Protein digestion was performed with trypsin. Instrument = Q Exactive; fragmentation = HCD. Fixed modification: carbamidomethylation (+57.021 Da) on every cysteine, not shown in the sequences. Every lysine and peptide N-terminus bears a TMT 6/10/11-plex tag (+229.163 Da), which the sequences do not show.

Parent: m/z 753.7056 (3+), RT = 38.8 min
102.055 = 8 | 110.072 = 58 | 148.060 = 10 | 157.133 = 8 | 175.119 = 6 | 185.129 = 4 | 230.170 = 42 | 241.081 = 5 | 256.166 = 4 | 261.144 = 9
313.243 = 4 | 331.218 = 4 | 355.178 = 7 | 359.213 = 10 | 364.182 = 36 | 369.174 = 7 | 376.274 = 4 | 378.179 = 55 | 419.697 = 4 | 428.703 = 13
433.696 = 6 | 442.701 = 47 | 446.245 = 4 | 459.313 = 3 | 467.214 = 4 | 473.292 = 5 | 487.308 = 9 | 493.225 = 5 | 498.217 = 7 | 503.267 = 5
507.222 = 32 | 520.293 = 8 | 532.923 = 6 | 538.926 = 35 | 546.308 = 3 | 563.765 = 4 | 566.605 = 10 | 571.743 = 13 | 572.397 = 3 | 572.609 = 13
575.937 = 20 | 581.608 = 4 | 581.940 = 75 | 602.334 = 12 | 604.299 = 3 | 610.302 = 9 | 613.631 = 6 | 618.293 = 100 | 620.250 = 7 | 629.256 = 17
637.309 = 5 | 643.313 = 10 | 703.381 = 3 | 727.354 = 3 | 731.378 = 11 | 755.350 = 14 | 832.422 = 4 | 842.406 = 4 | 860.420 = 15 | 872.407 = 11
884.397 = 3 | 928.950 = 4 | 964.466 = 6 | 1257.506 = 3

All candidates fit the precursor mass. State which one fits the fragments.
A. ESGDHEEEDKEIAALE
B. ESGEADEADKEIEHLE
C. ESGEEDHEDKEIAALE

A: ESGDHEEEDKEIAALE. Matched ions (b and y): 17 for A, 5 for B and 12 for C.

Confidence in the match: firm, 99%
Interpreted peaks: 102.055 [immonium E], 110.072 [immonium H], 148.060 [y1], 157.133 [int. IA-28], 185.129 [int. IA], 230.170 [whole tag], 256.166 [int. IAA], 261.144 [y2], 331.218 [a1], 359.213 [b1], 369.174 [b5-18^2], 378.179 [b5^2], 433.696 [b6-18^2], 442.701 [b6^2], 446.245 [b2], 459.313 [int. KE-28], 473.292 [int. DK], 487.308 [int. KE], 498.217 [b7-18^2], 503.267 [b3], 507.222 [b7^2], 571.743 [b8^2], 602.334 [int. EDK], 618.293 [b4], 620.250 [b9-18^2], 629.256 [b9^2], 727.354 [a5], 731.378 [int. EEDK], 755.350 [b5], 872.407 [b11^2], 884.397 [b6], 928.950 [b12^2], 964.466 [b13^2], 1257.506 [b9]